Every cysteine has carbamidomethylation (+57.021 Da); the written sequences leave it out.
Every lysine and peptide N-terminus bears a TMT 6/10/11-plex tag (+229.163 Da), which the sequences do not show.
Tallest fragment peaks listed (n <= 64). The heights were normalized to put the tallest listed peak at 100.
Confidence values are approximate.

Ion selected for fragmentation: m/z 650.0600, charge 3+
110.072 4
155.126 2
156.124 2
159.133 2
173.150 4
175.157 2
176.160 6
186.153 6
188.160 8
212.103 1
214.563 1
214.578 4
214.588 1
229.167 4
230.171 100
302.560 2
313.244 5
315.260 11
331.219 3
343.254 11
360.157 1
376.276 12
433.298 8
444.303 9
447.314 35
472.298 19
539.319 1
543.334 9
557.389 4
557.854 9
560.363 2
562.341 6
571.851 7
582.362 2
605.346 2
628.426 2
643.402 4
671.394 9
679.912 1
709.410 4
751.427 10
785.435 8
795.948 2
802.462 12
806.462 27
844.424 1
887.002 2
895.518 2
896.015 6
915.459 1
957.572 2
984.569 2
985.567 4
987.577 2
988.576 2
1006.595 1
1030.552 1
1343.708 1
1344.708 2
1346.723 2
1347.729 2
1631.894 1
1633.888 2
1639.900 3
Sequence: IEAQNKPFDAK - 0.90
PTMs: only the fixed ones
Theoretical neutral mass: 1947.1398 Da
Share of listed intensity explained: 67%
Bonds covered: 10 of 10
Precursor neutral mass: 1947.158 Da
Stretches of unproven order: none
Marked peaks: {"intact tag": 230.171, "a1": 315.260, "b1": 343.254, "int PFD": 360.157, "y1": 376.276, "a2": 444.303, "y2": 447.314, "b2": 472.298, "b3": 543.334, "y3": 562.341, "b6++": 571.851, "y6++": 582.362, "a4": 643.402, "b4": 671.394, "y4": 709.410, "b9++": 751.427, "b5": 785.435, "y5": 806.462}

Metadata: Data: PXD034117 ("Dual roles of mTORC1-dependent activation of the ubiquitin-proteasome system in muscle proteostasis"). Sample species: Mus musculus. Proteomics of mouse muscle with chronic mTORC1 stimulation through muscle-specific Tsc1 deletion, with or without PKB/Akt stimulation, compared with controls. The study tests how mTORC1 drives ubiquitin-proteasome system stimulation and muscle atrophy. Recorded for this sample: material: skeletal muscle. Enzymatic digestion was performed using trypsin. Instrument of acquisition: Q Exactive HF.